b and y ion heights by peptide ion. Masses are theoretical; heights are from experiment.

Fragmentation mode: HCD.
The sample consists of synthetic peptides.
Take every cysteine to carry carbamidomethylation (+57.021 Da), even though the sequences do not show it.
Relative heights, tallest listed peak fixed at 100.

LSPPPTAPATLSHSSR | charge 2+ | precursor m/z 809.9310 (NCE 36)
175.119	7	y1
349.183	4	y3
478.251	9	y9^2+
486.242	2	y4
513.770	7	y10^2+
564.294	2	y11^2+
573.274	5	y5
612.820	20	y12^2+
661.347	100	y13^2+
709.873	27	y14^2+
787.406	5	y7
858.443	2	y8
955.496	57	y9
1026.533	10	y10
1127.580	8	y11
1224.633	43	y12
1321.686	17	y13

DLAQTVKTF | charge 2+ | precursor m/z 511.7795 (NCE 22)
166.086	42	y1
229.118	100	b2
267.134	53	y2
300.155	55	b3
362.205	15	y6^2+
378.716	6	b7^2+
395.229	36	y3
397.724	50	y7^2+
428.214	20	b4
429.240	11	b8^2+
454.266	4	y8^2+
494.297	24	y4
529.262	17	b5
595.345	81	y5
628.330	24	b6
723.404	62	y6
756.425	7	b7
794.441	91	y7
857.473	40	b8

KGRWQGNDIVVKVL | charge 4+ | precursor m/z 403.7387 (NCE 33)
132.102	5	y1
186.124	1	b2
229.670	1	y4^2+
231.170	3	y2
264.656	1	b4^2+
279.205	3	y5^2+
314.823	1	b8^3+
328.685	2	b5^2+
342.225	1	b3
357.196	3	b6^2+
359.265	15	y3
414.217	14	b7^2+
458.334	15	y4
471.731	100	b8^2+
528.273	7	b9^2+
557.402	7	y5
577.807	1	b10^2+
656.363	4	b5
713.384	1	b6
827.427	1	b7
942.454	4	b8

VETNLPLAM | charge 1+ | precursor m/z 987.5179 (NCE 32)
150.058	3	y1
221.095	14	y2
229.118	23	b2
330.166	11	b3
334.180	8	y3
431.232	100	y4
444.209	19	b4
544.316	9	y5
557.293	38	b5
654.346	5	b6
767.430	4	b7
838.467	4	b8

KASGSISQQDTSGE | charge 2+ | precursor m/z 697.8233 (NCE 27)
148.060	51	y1
205.082	81	y2
287.171	9	b3
292.114	81	y3
393.162	34	y4
431.225	20	b5
501.746	29	b10^2+
508.189	19	y5
544.309	100	b6
552.270	50	b11^2+
595.786	19	b12^2+
624.297	10	b13^2+
631.341	39	b7
636.247	37	y6
759.400	52	b8
764.306	12	y7
851.338	39	y8
887.458	61	b9
1002.485	58	b10
1103.533	80	b11
1190.565	37	b12

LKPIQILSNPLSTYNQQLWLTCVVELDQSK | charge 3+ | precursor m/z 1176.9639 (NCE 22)
147.113	6	y1
234.145	18	y2
242.186	19	b2
362.203	25	y3
477.230	65	y4
552.842	2	b10^2+
580.382	7	b5
589.790	3	y10^2+
590.314	38	y5
609.384	3	b11^2+
652.900	3	b12^2+
693.466	12	b6
703.424	3	b13^2+
719.357	67	y6
739.371	13	y12^2+
784.956	3	b14^2+
795.913	6	y13^2+
806.550	14	b7
818.425	45	y7
841.977	12	b15^2+
859.943	5	y14^2+
893.582	7	b8
906.007	24	b16^2+
917.494	22	y8
923.972	7	y15^2+
970.036	40	b17^2+
980.993	6	y16^2+
1007.625	27	b9
1026.578	62	b18^2+
1062.525	6	y17^2+
1077.525	48	y9
1113.049	6	y18^2+
1119.618	30	b19^2+
1156.565	4	y19^2+
1176.160	32	b20^2+
1178.572	100	y10
1217.762	10	b11
1226.684	13	b21^2+
1261.633	11	y21^2+
1291.656	67	y11
1304.794	6	b12
1356.233	6	b23^2+
1405.767	11	b24^2+
1470.289	4	b25^2+
1477.736	65	y12
1526.831	3	b26^2+
1568.905	4	b14
1590.820	18	y13
1718.878	6	y14
1811.006	3	b16
1846.937	2	y15
1960.980	3	y16

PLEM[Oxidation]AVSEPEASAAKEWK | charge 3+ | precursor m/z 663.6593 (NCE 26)
147.113	6	y1
211.144	17	b2
333.192	35	y2
340.187	13	b3
366.706	1	y6^2+
410.222	9	y7^2+
445.740	17	y8^2+
462.235	3	y3
487.222	9	b4
558.259	17	b5
558.788	100	y10^2+
590.330	6	y4
623.309	5	y11^2+
657.328	36	b6
661.367	15	y5
666.825	21	y12^2+
716.359	13	y13^2+
732.404	15	y6
744.360	11	b7
751.878	15	y14^2+
819.436	32	y7
825.396	16	y15^2+
828.893	35	b16^2+
873.402	43	b8
889.917	39	y16^2+
921.933	3	b17^2+
946.459	9	y17^2+
970.455	3	b9
1019.516	8	y9
1099.498	8	b10
1116.568	22	y10
1245.611	1	y11
1332.643	4	y12
1399.641	1	b14

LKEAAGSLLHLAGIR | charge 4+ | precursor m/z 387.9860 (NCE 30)
175.119	18	y1
242.186	8	b2
329.182	8	b7^2+
333.706	94	y6^2+
345.224	24	y3
371.229	13	b3
390.248	42	y7^2+
416.262	56	y4
442.266	15	b4
446.790	17	y8^2+
479.284	10	y14^3+
490.306	19	y9^2+
518.817	57	y10^2+
529.346	100	y5
554.335	10	y11^2+
666.405	72	y6
770.441	6	b8
779.489	28	y7

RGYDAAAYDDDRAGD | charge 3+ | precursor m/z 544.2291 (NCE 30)
134.045	6	y1
191.066	5	y2
262.103	1	y3
282.132	3	b5^2+
317.651	6	b6^2+
353.169	2	b7^2+
377.193	1	b3
382.146	1	y7^2+
418.204	10	y4
463.678	15	y8^2+
492.215	23	b9^2+
492.220	23	b4
499.197	1	y9^2+
533.231	29	y5
563.257	47	b5
634.294	89	b6
648.258	47	y6
685.292	5	b12^2+
705.331	100	b7
720.811	3	b13^2+
749.321	4	b14^2+
763.285	93	y7
868.395	3	b8
926.349	41	y8
983.422	1	b9
997.386	13	y9
1068.423	1	y10

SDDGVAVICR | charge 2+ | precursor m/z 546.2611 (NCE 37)
175.119	28	y1
203.066	22	b2
318.093	5	b3
335.150	9	y2
375.115	14	b4
448.234	24	y3
545.220	2	b6
547.302	27	y4
618.339	100	y5
717.408	9	y6
774.429	18	y7
889.456	11	y8

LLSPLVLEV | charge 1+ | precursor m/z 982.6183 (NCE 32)
227.175	15	b2
314.207	27	b3
360.213	11	y3
411.260	36	b4
524.344	73	b5
623.413	100	b6
669.418	67	y6
736.497	20	b7
756.450	12	y7
865.539	15	b8